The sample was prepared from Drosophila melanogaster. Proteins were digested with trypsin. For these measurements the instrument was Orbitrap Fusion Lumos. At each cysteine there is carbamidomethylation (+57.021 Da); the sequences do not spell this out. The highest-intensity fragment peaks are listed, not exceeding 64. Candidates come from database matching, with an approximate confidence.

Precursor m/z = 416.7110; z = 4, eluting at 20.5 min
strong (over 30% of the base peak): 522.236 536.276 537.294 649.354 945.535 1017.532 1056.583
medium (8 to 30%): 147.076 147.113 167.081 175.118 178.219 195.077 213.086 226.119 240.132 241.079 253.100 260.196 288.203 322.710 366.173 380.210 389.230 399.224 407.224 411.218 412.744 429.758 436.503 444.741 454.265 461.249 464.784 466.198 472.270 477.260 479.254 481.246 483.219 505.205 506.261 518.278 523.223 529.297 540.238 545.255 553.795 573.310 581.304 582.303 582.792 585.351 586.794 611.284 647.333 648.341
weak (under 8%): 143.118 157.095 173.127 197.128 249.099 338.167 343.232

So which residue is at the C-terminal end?
Lysine [K].

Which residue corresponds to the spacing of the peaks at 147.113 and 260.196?
Here the gap is 113.083, a match for leucine or isoleucine (L/I) with its residue mass of 113.084.

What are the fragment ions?
* 147.113 = y1+
* 260.196 = y2+
* 407.224 = y3+
* 536.276 = y4+
* 649.354 = y5+
* 389.230 = y6++
* 518.278 = y8++
* 553.795 = y9++
* 582.303 = y10++
* 343.232 = y3-CH4SO+
* 444.741 = y7-H2O++
* 1017.532 = y8-H2O+
* 241.079 = b2-H2O+
* 483.219 = b4-H2O+
* 540.238 = b5-H2O+
* 611.284 = b6-H2O+

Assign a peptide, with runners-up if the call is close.
EENKGAEEKLEM(ox)IK (firm, 99%)